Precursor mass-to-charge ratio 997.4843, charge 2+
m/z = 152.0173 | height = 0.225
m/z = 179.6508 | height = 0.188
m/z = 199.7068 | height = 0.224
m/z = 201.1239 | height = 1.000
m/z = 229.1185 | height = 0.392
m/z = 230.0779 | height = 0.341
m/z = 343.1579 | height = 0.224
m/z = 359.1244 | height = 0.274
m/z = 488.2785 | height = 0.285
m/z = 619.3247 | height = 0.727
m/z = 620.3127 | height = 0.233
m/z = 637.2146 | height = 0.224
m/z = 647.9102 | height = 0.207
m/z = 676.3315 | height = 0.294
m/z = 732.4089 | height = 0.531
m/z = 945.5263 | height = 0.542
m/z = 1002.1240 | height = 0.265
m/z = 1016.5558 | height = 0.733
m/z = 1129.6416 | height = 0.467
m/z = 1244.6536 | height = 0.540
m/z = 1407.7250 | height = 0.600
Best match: DINDEYDLANVIMNNLK
Estimated confidence: almost certain
Mods: none
Molecular formula: C85H136N22O31S
Calculated monoisotopic mass: 1992.9463 Da
Mass error: +3.9 ppm
Share of listed intensity explained: 75%
Backbone bonds with an ion: 10 of 16
Precursor neutral mass: 1992.954 Da
Order taken from the database: D1-I2, D4-E5, N10-V11, N14-K17
Peak assignments: a2 = 201.1239, b2 = 229.1185, internal ND = 230.0779, b3 = 343.1579, y4 = 488.2785, y5 = 619.3247, y6 = 732.4089, y8 = 945.5263, y9 = 1016.5558, y10 = 1129.6416, y11 = 1244.6536, y12 = 1407.7250

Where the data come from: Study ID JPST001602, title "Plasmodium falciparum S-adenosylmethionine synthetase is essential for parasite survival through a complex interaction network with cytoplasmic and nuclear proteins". Conditions of this sample: organism: Plasmodium falciparum; strain: NF54; extract: streptavidin pull-down of biotinylated proteins; method: nanoLC-MS/MS Orbitrap Exploris 480 DDA positive mode. The peptides result from digestion with trypsin. Fragmentation was carried out by HCD.